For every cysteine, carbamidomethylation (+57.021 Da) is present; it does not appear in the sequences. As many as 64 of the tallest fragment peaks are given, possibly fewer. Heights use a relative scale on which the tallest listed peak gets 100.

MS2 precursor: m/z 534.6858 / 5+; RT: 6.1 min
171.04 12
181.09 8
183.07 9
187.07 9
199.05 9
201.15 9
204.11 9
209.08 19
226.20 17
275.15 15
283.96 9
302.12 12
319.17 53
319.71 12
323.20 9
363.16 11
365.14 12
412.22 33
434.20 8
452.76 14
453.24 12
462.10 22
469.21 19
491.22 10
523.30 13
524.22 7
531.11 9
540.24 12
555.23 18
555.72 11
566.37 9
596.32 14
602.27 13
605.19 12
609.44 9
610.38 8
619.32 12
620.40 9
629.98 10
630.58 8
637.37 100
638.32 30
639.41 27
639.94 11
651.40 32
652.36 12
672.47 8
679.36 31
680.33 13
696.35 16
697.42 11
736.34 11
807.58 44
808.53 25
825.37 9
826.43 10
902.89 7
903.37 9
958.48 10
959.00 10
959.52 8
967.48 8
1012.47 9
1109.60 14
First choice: ESGGRPIKPPKKDLEDGEVPQHAGK
Probability: 99%
PTMs: none
Chemical formula: C115H189N35O38
Monoisotopic mass: 2668.3933 Da
Taxon: Homo sapiens
Measured neutral mass: 2668.393 Da
Order not shown by the fragments: E1-K8, P9-G17, G24-K25
Annotation:
ion	m/z
y6	637.37
y6²⁺	319.17
b8-H2O	807.58
y4	412.22
b7-H2O	679.36
y6 iso1	638.32
b8-H2O iso1	808.53
b5-H2O	469.21
b13²⁺ or y19³⁺	696.35
y3	275.15
y5-NH3	523.30
b7-H2O iso1	680.33
y5	540.24
y6-H2O	619.32
y7	736.34
b8	825.37
y2	204.11
precursor-H2O⁵⁺	531.11
b17²⁺	903.37
y2-NH3	187.07
b2-H2O	199.05
b18²⁺	967.48

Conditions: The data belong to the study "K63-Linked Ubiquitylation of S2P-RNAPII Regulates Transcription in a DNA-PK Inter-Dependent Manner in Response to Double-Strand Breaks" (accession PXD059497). The biological source of the sample is Homo sapiens. Sample details: strain: U2OS; material: cell lysate immunoprecipitate; treatment: neocarzinostatin; time: 2 h; antibody: S2P-RNAPII; extract: immunoprecipitation, on-bead digestion. Proteolytic enzyme: trypsin. Instrument: Orbitrap Fusion Lumos; fragmentation: HCD. Fragment masses are of low resolution, good to about 0.5 m/z.